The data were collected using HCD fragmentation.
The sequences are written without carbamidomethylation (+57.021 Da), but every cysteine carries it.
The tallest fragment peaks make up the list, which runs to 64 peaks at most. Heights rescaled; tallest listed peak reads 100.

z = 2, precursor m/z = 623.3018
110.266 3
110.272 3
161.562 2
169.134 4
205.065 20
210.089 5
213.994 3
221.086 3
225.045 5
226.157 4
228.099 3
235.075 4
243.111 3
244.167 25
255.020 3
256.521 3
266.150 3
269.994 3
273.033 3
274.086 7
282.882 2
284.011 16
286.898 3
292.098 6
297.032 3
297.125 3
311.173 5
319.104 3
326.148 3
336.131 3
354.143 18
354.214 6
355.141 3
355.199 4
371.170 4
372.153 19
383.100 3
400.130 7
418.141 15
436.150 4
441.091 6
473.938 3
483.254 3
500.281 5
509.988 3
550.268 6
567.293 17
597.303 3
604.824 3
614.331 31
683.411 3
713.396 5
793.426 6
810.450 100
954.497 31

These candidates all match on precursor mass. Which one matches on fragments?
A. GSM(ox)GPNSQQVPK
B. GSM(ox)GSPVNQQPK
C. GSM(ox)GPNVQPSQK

B fits best. Count of matched b and y ions: 3 for A, 8 for B and 2 for C.

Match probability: 0.99
Matched peaks:
ion	m/z
int. M(ox)G	205.065
y2-H2O	226.157
b3-CH4SO	228.099
int. SM(ox)	235.075
int. NQ	243.111
y2	244.167
b3-H2O	274.086
b3	292.098
int. PVN	311.173
y3-H2O	354.214
y3-NH3	355.199
int. NQQ	371.170
b5-CH4SO	372.153
b5-H2O	418.141
b5	436.150
y4-NH3	483.254
y4	500.281
int. PVNQQ	567.293
y5-NH3	597.303
y5	614.331
y6	713.396
y7-NH3	793.426
y7	810.450
y9	954.497